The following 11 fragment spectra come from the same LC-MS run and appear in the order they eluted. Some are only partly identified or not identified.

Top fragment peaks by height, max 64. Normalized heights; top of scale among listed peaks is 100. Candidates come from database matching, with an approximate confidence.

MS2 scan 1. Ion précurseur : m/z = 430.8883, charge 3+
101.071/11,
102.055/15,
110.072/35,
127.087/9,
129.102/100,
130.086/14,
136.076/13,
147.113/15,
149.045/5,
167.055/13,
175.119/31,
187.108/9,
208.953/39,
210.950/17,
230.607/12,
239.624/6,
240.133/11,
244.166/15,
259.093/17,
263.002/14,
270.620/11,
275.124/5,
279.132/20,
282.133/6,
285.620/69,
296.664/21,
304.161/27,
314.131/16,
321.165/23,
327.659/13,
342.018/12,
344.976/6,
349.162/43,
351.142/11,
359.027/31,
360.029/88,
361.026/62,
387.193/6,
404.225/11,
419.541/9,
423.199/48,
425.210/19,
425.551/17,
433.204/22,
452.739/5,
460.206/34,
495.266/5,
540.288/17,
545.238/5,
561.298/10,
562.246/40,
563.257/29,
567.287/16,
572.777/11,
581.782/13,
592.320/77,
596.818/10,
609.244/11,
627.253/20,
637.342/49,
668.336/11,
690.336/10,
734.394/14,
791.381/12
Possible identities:
* KEELTKEEER, probable
Chemical formula: C53H91N15O22; Protein match: RNA-binding protein 26 (Rbm26, Q6NZN0); Location: 107-116; Species: Mus musculus
Peak labels:
101.071/11 [unassigned],
102.055/15 [imm(E)],
110.072/35 [unassigned],
127.087/9 [unassigned],
129.102/100 [unassigned],
130.086/14 [unassigned],
136.076/13 [unassigned],
147.113/15 [unassigned],
149.045/5 [unassigned],
167.055/13 [unassigned],
175.119/31 [y1],
187.108/9 [unassigned],
208.953/39 [unassigned],
210.950/17 [unassigned],
230.607/12 [unassigned],
239.624/6 [unassigned],
240.133/11 [b2-H2O],
244.166/15 [unassigned],
259.093/17 [unassigned],
263.002/14 [unassigned],
270.620/11 [unassigned],
275.124/5 [unassigned],
279.132/20 [unassigned],
282.133/6 [unassigned],
285.620/69 [unassigned],
296.664/21 [unassigned],
304.161/27 [y2],
314.131/16 [unassigned],
321.165/23 [unassigned],
327.659/13 [unassigned],
342.018/12 [unassigned],
344.976/6 [unassigned],
349.162/43 [unassigned],
351.142/11 [unassigned],
359.027/31 [unassigned],
360.029/88 [unassigned],
361.026/62 [unassigned],
387.193/6 [unassigned],
404.225/11 [unassigned],
419.541/9 [unassigned],
423.199/48 [unassigned],
425.210/19 [precursor-NH3³⁺],
425.551/17 [unassigned],
433.204/22 [y3],
452.739/5 [y7²⁺],
460.206/34 [unassigned],
495.266/5 [unassigned],
540.288/17 [unassigned],
545.238/5 [unassigned],
561.298/10 [unassigned],
562.246/40 [y4],
563.257/29 [unassigned],
567.287/16 [unassigned],
572.777/11 [y9-H2O²⁺],
581.782/13 [y9²⁺],
592.320/77 [unassigned],
596.818/10 [unassigned],
609.244/11 [unassigned],
627.253/20 [unassigned],
637.342/49 [unassigned],
668.336/11 [unassigned],
690.336/10 [y5],
734.394/14 [unassigned],
791.381/12 [y6]

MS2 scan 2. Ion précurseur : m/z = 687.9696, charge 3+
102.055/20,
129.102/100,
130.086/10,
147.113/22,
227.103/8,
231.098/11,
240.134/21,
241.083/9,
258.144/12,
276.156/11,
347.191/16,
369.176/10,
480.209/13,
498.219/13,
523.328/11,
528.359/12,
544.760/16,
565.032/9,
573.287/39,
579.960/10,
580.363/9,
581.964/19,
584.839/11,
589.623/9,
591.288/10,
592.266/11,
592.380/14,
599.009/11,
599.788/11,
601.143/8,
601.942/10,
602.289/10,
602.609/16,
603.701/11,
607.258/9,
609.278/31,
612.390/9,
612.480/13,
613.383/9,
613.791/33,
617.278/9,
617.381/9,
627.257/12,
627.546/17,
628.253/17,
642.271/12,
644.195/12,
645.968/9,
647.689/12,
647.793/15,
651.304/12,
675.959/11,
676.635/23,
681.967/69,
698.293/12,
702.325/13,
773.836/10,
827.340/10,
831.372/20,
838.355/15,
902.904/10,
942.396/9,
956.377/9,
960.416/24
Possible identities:
* EEKEEAEEKEEEPEAEK, secure
Chemical formula: C84H132N20O40; Protein match: Neurofilament medium polypeptide (Nefm, P08553); Location: 485-501; Species: Mus musculus
Peak labels:
102.055/20 [a1],
129.102/100 [y1-H2O],
130.086/10 [y1-NH3],
147.113/22 [y1],
227.103/8 [EP internal],
231.098/11 [a2],
240.134/21 [unassigned],
241.083/9 [b2-H2O],
258.144/12 [y2-H2O],
276.156/11 [y2],
347.191/16 [y3],
369.176/10 [b3-H2O],
480.209/13 [unassigned],
498.219/13 [b4-H2O],
523.328/11 [unassigned],
528.359/12 [unassigned],
544.760/16 [y9²⁺],
565.032/9 [unassigned],
573.287/39 [y5],
579.960/10 [unassigned],
580.363/9 [unassigned],
581.964/19 [unassigned],
584.839/11 [unassigned],
589.623/9 [unassigned],
591.288/10 [unassigned],
592.266/11 [unassigned],
592.380/14 [unassigned],
599.009/11 [unassigned],
599.788/11 [unassigned],
601.143/8 [unassigned],
601.942/10 [y15³⁺],
602.289/10 [unassigned],
602.609/16 [unassigned],
603.701/11 [unassigned],
607.258/9 [b10-H2O²⁺],
609.278/31 [y10²⁺],
612.390/9 [unassigned],
612.480/13 [unassigned],
613.383/9 [unassigned],
613.791/33 [unassigned],
617.278/9 [unassigned],
617.381/9 [unassigned],
627.257/12 [b5-H2O],
627.546/17 [unassigned],
628.253/17 [b5-NH3],
642.271/12 [unassigned],
644.195/12 [unassigned],
645.968/9 [unassigned],
647.689/12 [unassigned],
647.793/15 [unassigned],
651.304/12 [unassigned],
675.959/11 [unassigned],
676.635/23 [unassigned],
681.967/69 [precursor-H2O³⁺],
698.293/12 [b6-H2O],
702.325/13 [y6],
773.836/10 [y13²⁺],
827.340/10 [b7-H2O],
831.372/20 [y7],
838.355/15 [y14²⁺],
902.904/10 [unassigned],
942.396/9 [y8-H2O],
956.377/9 [b8-H2O],
960.416/24 [y8]

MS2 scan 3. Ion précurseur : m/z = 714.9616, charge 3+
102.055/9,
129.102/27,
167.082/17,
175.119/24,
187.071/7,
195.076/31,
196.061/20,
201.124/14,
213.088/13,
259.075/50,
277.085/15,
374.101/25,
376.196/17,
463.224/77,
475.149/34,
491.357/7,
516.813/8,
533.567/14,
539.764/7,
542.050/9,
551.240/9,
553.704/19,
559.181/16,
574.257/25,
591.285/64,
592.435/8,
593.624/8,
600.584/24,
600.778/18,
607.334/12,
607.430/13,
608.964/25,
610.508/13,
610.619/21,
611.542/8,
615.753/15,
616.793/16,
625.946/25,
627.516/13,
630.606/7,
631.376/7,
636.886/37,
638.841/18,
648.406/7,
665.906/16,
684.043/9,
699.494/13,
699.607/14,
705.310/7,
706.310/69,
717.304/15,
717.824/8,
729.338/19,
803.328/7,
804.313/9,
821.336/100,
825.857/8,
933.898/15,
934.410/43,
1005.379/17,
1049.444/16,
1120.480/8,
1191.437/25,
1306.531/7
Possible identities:
* EM[+15.9949]DTSEKGEADLDDQSSNR, secure
Chemical formula: C81H131N25O41S; Protein match: Protein phosphatase 1 regulatory subunit 12B (Ppp1r12b, Q8BG95); Location: 768-786; Species: Mus musculus
Peak labels:
102.055/9 [a1],
129.102/27 [unassigned],
167.082/17 [unassigned],
175.119/24 [y1],
187.071/7 [GE internal],
195.076/31 [unassigned],
196.061/20 [unassigned],
201.124/14 [unassigned],
213.088/13 [b2-CH4SO],
259.075/50 [b2-H2O],
277.085/15 [b2],
374.101/25 [b3-H2O],
376.196/17 [y3],
463.224/77 [y4],
475.149/34 [b4-H2O],
491.357/7 [unassigned],
516.813/8 [unassigned],
533.567/14 [unassigned],
539.764/7 [unassigned],
542.050/9 [unassigned],
551.240/9 [unassigned],
553.704/19 [unassigned],
559.181/16 [unassigned],
574.257/25 [y5-NH3],
591.285/64 [y5],
592.435/8 [unassigned],
593.624/8 [unassigned],
600.584/24 [unassigned],
600.778/18 [unassigned],
607.334/12 [unassigned],
607.430/13 [unassigned],
608.964/25 [unassigned],
610.508/13 [unassigned],
610.619/21 [unassigned],
611.542/8 [unassigned],
615.753/15 [unassigned],
616.793/16 [unassigned],
625.946/25 [unassigned],
627.516/13 [unassigned],
630.606/7 [unassigned],
631.376/7 [unassigned],
636.886/37 [unassigned],
638.841/18 [unassigned],
648.406/7 [unassigned],
665.906/16 [unassigned],
684.043/9 [unassigned],
699.494/13 [unassigned],
699.607/14 [unassigned],
705.310/7 [unassigned],
706.310/69 [y6],
717.304/15 [unassigned],
717.824/8 [y13²⁺],
729.338/19 [unassigned],
803.328/7 [y7-H2O],
804.313/9 [y7-NH3],
821.336/100 [y7],
825.857/8 [y15²⁺],
933.898/15 [y17²⁺],
934.410/43 [y8],
1005.379/17 [b9-H2O],
1049.444/16 [y9],
1120.480/8 [y10],
1191.437/25 [b11-H2O],
1306.531/7 [y12]

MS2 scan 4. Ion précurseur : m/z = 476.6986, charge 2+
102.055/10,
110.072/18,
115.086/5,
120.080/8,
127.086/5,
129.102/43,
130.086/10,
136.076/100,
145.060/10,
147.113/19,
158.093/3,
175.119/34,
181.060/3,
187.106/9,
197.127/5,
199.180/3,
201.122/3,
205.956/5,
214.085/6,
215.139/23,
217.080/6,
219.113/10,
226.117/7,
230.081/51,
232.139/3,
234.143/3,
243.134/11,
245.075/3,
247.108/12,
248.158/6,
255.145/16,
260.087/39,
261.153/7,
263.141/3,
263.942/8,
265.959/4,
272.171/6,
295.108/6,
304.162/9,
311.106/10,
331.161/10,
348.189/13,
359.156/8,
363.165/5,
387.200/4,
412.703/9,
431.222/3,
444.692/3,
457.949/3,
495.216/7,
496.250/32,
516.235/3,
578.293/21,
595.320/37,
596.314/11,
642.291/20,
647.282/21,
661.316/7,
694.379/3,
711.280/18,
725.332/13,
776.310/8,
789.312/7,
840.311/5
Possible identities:
* YM[+15.9949]FM[+15.9949]SNK, secure
Chemical formula: C41H61N9O13S2
Peak labels:
102.055/10 [unassigned],
110.072/18 [unassigned],
115.086/5 [unassigned],
120.080/8 [imm(F)],
127.086/5 [unassigned],
129.102/43 [y1-H2O],
130.086/10 [y1-NH3],
136.076/100 [imm(Y)],
145.060/10 [unassigned],
147.113/19 [y1],
158.093/3 [unassigned],
175.119/34 [unassigned],
181.060/3 [unassigned],
187.106/9 [unassigned],
197.127/5 [unassigned],
199.180/3 [unassigned],
201.122/3 [unassigned],
205.956/5 [unassigned],
214.085/6 [unassigned],
215.139/23 [unassigned],
217.080/6 [unassigned],
219.113/10 [unassigned],
226.117/7 [unassigned],
230.081/51 [unassigned],
232.139/3 [unassigned],
234.143/3 [unassigned],
243.134/11 [unassigned],
245.075/3 [unassigned],
247.108/12 [b2-CH4SO],
248.158/6 [unassigned],
255.145/16 [unassigned],
260.087/39 [unassigned],
261.153/7 [y2],
263.141/3 [unassigned],
263.942/8 [unassigned],
265.959/4 [unassigned],
272.171/6 [unassigned],
295.108/6 [unassigned],
304.162/9 [unassigned],
311.106/10 [b2],
331.161/10 [y3-NH3],
348.189/13 [y3],
359.156/8 [unassigned],
363.165/5 [unassigned],
387.200/4 [unassigned],
412.703/9 [unassigned],
431.222/3 [y4-CH4SO],
444.692/3 [unassigned],
457.949/3 [unassigned],
495.216/7 [y4],
496.250/32 [unassigned],
516.235/3 [unassigned],
578.293/21 [y5-CH4SO],
595.320/37 [unassigned],
596.314/11 [unassigned],
642.291/20 [y5],
647.282/21 [unassigned],
661.316/7 [unassigned],
694.379/3 [unassigned],
711.280/18 [unassigned],
725.332/13 [y6-CH4SO],
776.310/8 [unassigned],
789.312/7 [y6],
840.311/5 [unassigned]

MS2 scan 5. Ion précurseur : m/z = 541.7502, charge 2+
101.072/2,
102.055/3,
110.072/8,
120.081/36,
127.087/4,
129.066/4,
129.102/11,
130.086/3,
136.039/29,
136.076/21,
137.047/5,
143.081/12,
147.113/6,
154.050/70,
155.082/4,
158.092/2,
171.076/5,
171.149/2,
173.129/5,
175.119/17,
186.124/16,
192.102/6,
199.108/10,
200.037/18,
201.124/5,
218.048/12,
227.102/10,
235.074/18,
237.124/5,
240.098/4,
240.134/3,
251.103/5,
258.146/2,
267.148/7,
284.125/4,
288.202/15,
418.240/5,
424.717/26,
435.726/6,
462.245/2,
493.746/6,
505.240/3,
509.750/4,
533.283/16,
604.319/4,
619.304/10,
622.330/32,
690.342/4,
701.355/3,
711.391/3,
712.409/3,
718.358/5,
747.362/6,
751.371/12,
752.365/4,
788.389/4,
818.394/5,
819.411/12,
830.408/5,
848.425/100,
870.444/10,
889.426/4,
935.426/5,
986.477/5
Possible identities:
* SM[+15.9949]PEGFGVSR, secure
Chemical formula: C45H71N13O16S; Protein match: Signal-induced proliferation-associated 1-like protein 1 (Sipa1l1, Q8C0T5); Location: 1170-1179; Species: Mus musculus
Peak labels:
101.072/2 [unassigned],
102.055/3 [imm(E)],
110.072/8 [unassigned],
120.081/36 [imm(F)],
127.087/4 [unassigned],
129.066/4 [unassigned],
129.102/11 [unassigned],
130.086/3 [unassigned],
136.039/29 [unassigned],
136.076/21 [unassigned],
137.047/5 [unassigned],
143.081/12 [unassigned],
147.113/6 [unassigned],
154.050/70 [unassigned],
155.082/4 [unassigned],
158.092/2 [y1-NH3],
171.076/5 [b2-CH4SO],
171.149/2 [unassigned],
173.129/5 [unassigned],
175.119/17 [y1],
186.124/16 [unassigned],
192.102/6 [unassigned],
199.108/10 [unassigned],
200.037/18 [unassigned],
201.124/5 [unassigned],
218.048/12 [unassigned],
227.102/10 [unassigned],
235.074/18 [b2],
237.124/5 [unassigned],
240.098/4 [unassigned],
240.134/3 [unassigned],
251.103/5 [unassigned],
258.146/2 [unassigned],
267.148/7 [unassigned],
284.125/4 [PEG internal],
288.202/15 [unassigned],
418.240/5 [y4],
424.717/26 [y8²⁺],
435.726/6 [unassigned],
462.245/2 [unassigned],
493.746/6 [unassigned],
505.240/3 [unassigned],
509.750/4 [precursor-CH4SO²⁺],
533.283/16 [unassigned],
604.319/4 [y6-H2O],
619.304/10 [unassigned],
622.330/32 [y6],
690.342/4 [unassigned],
701.355/3 [unassigned],
711.391/3 [unassigned],
712.409/3 [unassigned],
718.358/5 [unassigned],
747.362/6 [unassigned],
751.371/12 [y7],
752.365/4 [unassigned],
788.389/4 [unassigned],
818.394/5 [unassigned],
819.411/12 [unassigned],
830.408/5 [y8-H2O],
848.425/100 [y8],
870.444/10 [unassigned],
889.426/4 [unassigned],
935.426/5 [unassigned],
986.477/5 [unassigned]

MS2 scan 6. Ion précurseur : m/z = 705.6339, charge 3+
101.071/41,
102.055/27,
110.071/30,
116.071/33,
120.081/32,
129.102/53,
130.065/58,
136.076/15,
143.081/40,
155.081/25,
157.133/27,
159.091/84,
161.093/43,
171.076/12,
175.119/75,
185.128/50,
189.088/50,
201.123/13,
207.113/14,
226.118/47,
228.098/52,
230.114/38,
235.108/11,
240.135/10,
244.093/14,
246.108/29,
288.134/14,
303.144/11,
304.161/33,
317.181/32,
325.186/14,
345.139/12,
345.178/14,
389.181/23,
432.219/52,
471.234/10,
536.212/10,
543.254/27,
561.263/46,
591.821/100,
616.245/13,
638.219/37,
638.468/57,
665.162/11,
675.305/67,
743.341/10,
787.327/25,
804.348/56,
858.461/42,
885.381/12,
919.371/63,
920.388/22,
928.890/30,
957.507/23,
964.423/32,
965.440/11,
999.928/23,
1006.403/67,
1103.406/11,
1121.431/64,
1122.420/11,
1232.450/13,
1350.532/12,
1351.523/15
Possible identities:
* STGVSFWTQDSDENEQER, secure
Chemical formula: C87H127N25O37; Protein match: Protein phosphatase 1 regulatory subunit 12A (Ppp1r12a, Q9DBR7); Location: 851-868; Species: Mus musculus
Peak labels:
101.071/41 [imm(Q)],
102.055/27 [imm(E)],
110.071/30 [unassigned],
116.071/33 [unassigned],
120.081/32 [imm(F)],
129.102/53 [unassigned],
130.065/58 [unassigned],
136.076/15 [unassigned],
143.081/40 [unassigned],
155.081/25 [unassigned],
157.133/27 [unassigned],
159.091/84 [imm(W)],
161.093/43 [a2],
171.076/12 [b2-H2O],
175.119/75 [y1],
185.128/50 [unassigned],
189.088/50 [b2],
201.123/13 [unassigned],
207.113/14 [SF-CO internal],
226.118/47 [unassigned],
228.098/52 [b3-H2O],
230.114/38 [TQ internal],
235.108/11 [SF internal],
240.135/10 [unassigned],
244.093/14 [QD internal],
246.108/29 [b3],
288.134/14 [WT internal],
303.144/11 [unassigned],
304.161/33 [y2],
317.181/32 [a4],
325.186/14 [unassigned],
345.139/12 [TQD internal],
345.178/14 [b4],
389.181/23 [unassigned],
432.219/52 [y3],
471.234/10 [unassigned],
536.212/10 [unassigned],
543.254/27 [y4-H2O],
561.263/46 [y4],
591.821/100 [unassigned],
616.245/13 [y10-H2O²⁺],
638.219/37 [unassigned],
638.468/57 [unassigned],
665.162/11 [unassigned],
675.305/67 [y5],
743.341/10 [unassigned],
787.327/25 [y6-NH3],
804.348/56 [y6],
858.461/42 [unassigned],
885.381/12 [unassigned],
919.371/63 [y7],
920.388/22 [unassigned],
928.890/30 [unassigned],
957.507/23 [unassigned],
964.423/32 [unassigned],
965.440/11 [unassigned],
999.928/23 [unassigned],
1006.403/67 [y8],
1103.406/11 [unassigned],
1121.431/64 [y9],
1122.420/11 [unassigned],
1232.450/13 [unassigned],
1350.532/12 [y11],
1351.523/15 [unassigned]

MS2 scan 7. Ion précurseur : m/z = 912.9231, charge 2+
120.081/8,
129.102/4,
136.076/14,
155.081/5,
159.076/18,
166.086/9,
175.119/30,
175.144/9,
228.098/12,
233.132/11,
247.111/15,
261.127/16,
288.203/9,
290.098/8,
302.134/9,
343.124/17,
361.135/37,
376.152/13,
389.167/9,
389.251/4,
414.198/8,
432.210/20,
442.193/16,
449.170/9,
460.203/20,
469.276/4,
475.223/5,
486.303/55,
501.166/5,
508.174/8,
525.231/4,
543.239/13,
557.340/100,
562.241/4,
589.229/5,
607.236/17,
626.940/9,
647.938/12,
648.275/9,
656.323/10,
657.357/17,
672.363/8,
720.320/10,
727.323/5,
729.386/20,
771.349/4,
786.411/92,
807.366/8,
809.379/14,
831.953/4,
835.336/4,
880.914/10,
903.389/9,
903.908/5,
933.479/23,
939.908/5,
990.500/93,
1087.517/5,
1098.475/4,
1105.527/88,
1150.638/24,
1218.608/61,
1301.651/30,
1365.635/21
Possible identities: not identified

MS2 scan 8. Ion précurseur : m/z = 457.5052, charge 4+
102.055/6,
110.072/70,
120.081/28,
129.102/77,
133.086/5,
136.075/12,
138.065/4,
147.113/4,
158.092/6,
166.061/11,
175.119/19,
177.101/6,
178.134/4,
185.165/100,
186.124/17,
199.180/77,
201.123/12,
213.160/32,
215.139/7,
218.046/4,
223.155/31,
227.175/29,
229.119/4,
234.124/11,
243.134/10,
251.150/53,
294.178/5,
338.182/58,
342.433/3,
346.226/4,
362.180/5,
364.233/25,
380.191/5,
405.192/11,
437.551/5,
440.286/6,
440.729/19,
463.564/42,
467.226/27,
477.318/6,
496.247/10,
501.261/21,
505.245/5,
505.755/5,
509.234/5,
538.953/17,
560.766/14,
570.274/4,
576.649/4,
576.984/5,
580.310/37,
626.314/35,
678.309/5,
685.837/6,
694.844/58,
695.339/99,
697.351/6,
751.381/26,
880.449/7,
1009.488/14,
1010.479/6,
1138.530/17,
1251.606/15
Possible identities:
* VLLLHLEEGKDLEYR, secure
Chemical formula: C83H135N21O25; Protein match: Unconventional myosin-Va (Myo5a, Q99104); Location: 37-51; Species: Mus musculus
Peak labels:
102.055/6 [imm(E)],
110.072/70 [imm(H)],
120.081/28 [unassigned],
129.102/77 [unassigned],
133.086/5 [unassigned],
136.075/12 [imm(Y)],
138.065/4 [unassigned],
147.113/4 [unassigned],
158.092/6 [y1-NH3],
166.061/11 [unassigned],
175.119/19 [y1],
177.101/6 [unassigned],
178.134/4 [unassigned],
185.165/100 [a2],
186.124/17 [GK internal],
199.180/77 [LL-CO internal],
201.123/12 [DL-CO internal],
213.160/32 [b2],
215.139/7 [LE-CO internal],
218.046/4 [unassigned],
223.155/31 [LH-CO internal],
227.175/29 [LL internal],
229.119/4 [DL internal],
234.124/11 [unassigned],
243.134/10 [LE internal],
251.150/53 [LH internal],
294.178/5 [unassigned],
338.182/58 [y2],
342.433/3 [unassigned],
346.226/4 [unassigned],
362.180/5 [HLE-H2O internal],
364.233/25 [LLH internal],
380.191/5 [HLE internal],
405.192/11 [unassigned],
437.551/5 [unassigned],
440.286/6 [unassigned],
440.729/19 [y7²⁺],
463.564/42 [y11³⁺],
467.226/27 [y3],
477.318/6 [LLLH internal],
496.247/10 [y8-H2O²⁺],
501.261/21 [y12³⁺],
505.245/5 [y8²⁺],
505.755/5 [unassigned],
509.234/5 [HLEE internal],
538.953/17 [y13³⁺],
560.766/14 [y9-H2O²⁺],
570.274/4 [unassigned],
576.649/4 [y14³⁺],
576.984/5 [y14³⁺ isotope],
580.310/37 [y4],
626.314/35 [y10²⁺],
678.309/5 [y5-NH3],
685.837/6 [y11-H2O²⁺],
694.844/58 [y11²⁺],
695.339/99 [y5],
697.351/6 [unassigned],
751.381/26 [y12²⁺],
880.449/7 [y7],
1009.488/14 [y8],
1010.479/6 [unassigned],
1138.530/17 [y9],
1251.606/15 [y10]

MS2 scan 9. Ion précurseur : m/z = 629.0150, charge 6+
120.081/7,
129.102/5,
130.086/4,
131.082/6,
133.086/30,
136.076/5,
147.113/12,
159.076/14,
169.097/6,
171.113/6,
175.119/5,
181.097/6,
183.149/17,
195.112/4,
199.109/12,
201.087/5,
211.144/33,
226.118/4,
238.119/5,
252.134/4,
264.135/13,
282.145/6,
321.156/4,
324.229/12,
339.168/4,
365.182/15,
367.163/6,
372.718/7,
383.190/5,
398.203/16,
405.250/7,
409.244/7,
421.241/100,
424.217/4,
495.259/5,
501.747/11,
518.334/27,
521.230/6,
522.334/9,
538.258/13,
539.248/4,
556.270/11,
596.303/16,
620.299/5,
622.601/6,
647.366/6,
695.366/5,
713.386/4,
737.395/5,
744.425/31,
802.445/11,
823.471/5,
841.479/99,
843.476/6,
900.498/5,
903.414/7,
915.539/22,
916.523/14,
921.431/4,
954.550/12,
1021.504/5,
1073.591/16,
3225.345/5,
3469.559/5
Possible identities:
* ASPATQPPPLLPPSTPGPDATVVGSAPTPLLPPSATAAVK, uncertain
Peak labels:
120.081/7 [unassigned],
129.102/5 [y1-H2O],
130.086/4 [y1-NH3],
131.082/6 [a2],
133.086/30 [unassigned],
136.076/5 [unassigned],
147.113/12 [y1],
159.076/14 [b2],
169.097/6 [PA internal],
171.113/6 [AV internal],
175.119/5 [unassigned],
181.097/6 [TP-H2O internal],
183.149/17 [PL-CO internal],
195.112/4 [PP internal],
199.109/12 [TP internal],
201.087/5 [unassigned],
211.144/33 [PL internal],
226.118/4 [QP internal],
238.119/5 [b3-H2O],
252.134/4 [PGP internal],
264.135/13 [PPS-H2O internal],
282.145/6 [PPS internal],
321.156/4 [unassigned],
324.229/12 [PLL internal],
339.168/4 [unassigned],
365.182/15 [unassigned],
367.163/6 [PGPD internal],
372.718/7 [y8²⁺],
383.190/5 [PPST internal],
398.203/16 [PATQ internal],
405.250/7 [PPPL internal],
409.244/7 [PTPL internal],
421.241/100 [y9²⁺],
424.217/4 [TQPP internal],
495.259/5 [unassigned],
501.747/11 [unassigned],
518.334/27 [PPPLL internal],
521.230/6 [unassigned],
522.334/9 [unassigned],
538.258/13 [b6-H2O],
539.248/4 [b6-NH3],
556.270/11 [b6],
596.303/16 [unassigned],
620.299/5 [unassigned],
622.601/6 [unassigned],
647.366/6 [y7],
695.366/5 [unassigned],
713.386/4 [unassigned],
737.395/5 [unassigned],
744.425/31 [y8],
802.445/11 [unassigned],
823.471/5 [y9-H2O],
841.479/99 [y9],
843.476/6 [unassigned],
900.498/5 [unassigned],
903.414/7 [unassigned],
915.539/22 [unassigned],
916.523/14 [unassigned],
921.431/4 [unassigned],
954.550/12 [y10],
1021.504/5 [unassigned],
1073.591/16 [b11],
3225.345/5 [unassigned],
3469.559/5 [unassigned]

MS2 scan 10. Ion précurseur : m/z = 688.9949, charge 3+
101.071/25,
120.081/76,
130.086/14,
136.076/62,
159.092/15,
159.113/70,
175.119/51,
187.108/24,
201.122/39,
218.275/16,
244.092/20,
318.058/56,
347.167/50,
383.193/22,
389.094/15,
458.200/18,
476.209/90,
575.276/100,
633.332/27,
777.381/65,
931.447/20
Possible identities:
* SVLEEYGQDLDQLVEGDR, probable
Chemical formula: C87H137N23O35; Protein match: Neuralized-like protein 4 (Neurl4, Q5NCX5); Location: 143-160; Species: Mus musculus
Peak labels:
101.071/25 [imm(Q)],
120.081/76 [unassigned],
130.086/14 [unassigned],
136.076/62 [imm(Y)],
159.092/15 [unassigned],
159.113/70 [a2],
175.119/51 [y1],
187.108/24 [b2],
201.122/39 [unassigned],
218.275/16 [unassigned],
244.092/20 [QD internal],
318.058/56 [unassigned],
347.167/50 [y3],
383.193/22 [unassigned],
389.094/15 [unassigned],
458.200/18 [y4-H2O],
476.209/90 [y4],
575.276/100 [y5],
633.332/27 [unassigned],
777.381/65 [unassigned],
931.447/20 [y8]

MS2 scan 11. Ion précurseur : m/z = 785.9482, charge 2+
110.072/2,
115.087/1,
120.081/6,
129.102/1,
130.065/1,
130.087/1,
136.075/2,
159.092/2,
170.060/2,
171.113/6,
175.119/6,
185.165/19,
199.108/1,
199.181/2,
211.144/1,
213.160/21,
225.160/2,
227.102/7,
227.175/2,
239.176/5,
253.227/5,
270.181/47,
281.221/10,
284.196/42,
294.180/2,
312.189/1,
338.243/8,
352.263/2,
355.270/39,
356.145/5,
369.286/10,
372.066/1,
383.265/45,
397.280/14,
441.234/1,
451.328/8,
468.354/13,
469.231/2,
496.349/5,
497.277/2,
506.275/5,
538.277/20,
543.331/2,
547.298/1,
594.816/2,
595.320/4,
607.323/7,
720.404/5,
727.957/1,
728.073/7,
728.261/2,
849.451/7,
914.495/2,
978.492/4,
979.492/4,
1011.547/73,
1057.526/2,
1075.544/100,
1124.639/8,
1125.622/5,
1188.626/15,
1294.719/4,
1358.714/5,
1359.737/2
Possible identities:
* VLGLLPEEITAM[+15.9949]LR, secure
Chemical formula: C70H123N17O21S; Protein match: Myosin-14 (Myh14, Q6URW6); Location: 358-371; Species: Mus musculus
Peak labels:
110.072/2 [unassigned],
115.087/1 [unassigned],
120.081/6 [unassigned],
129.102/1 [unassigned],
130.065/1 [unassigned],
130.087/1 [unassigned],
136.075/2 [unassigned],
159.092/2 [unassigned],
170.060/2 [unassigned],
171.113/6 [LG internal],
175.119/6 [y1],
185.165/19 [a2],
199.108/1 [PE-CO internal],
199.181/2 [LL-CO internal],
211.144/1 [LP internal],
213.160/21 [b2],
225.160/2 [unassigned],
227.102/7 [PE internal],
227.175/2 [LL internal],
239.176/5 [unassigned],
253.227/5 [unassigned],
270.181/47 [b3],
281.221/10 [unassigned],
284.196/42 [LGL internal],
294.180/2 [unassigned],
312.189/1 [unassigned],
338.243/8 [unassigned],
352.263/2 [unassigned],
355.270/39 [a4],
356.145/5 [PEE internal],
369.286/10 [unassigned],
372.066/1 [unassigned],
383.265/45 [b4],
397.280/14 [LGLL internal],
441.234/1 [unassigned],
451.328/8 [unassigned],
468.354/13 [a5],
469.231/2 [LPEE internal],
496.349/5 [b5],
497.277/2 [unassigned],
506.275/5 [y4],
538.277/20 [y9²⁺],
543.331/2 [unassigned],
547.298/1 [unassigned],
594.816/2 [y10²⁺],
595.320/4 [unassigned],
607.323/7 [y5],
720.404/5 [y6],
727.957/1 [unassigned],
728.073/7 [unassigned],
728.261/2 [unassigned],
849.451/7 [y7],
914.495/2 [y8-CH4SO],
978.492/4 [y8],
979.492/4 [y8 isotope],
1011.547/73 [y9-CH4SO],
1057.526/2 [y9-H2O],
1075.544/100 [y9],
1124.639/8 [unassigned],
1125.622/5 [unassigned],
1188.626/15 [y10],
1294.719/4 [unassigned],
1358.714/5 [unassigned],
1359.737/2 [unassigned]

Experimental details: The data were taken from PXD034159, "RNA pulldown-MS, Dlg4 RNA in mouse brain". Material from Mus musculus was analysed. Cleaved with trypsin. The instrument used was Q Exactive HF.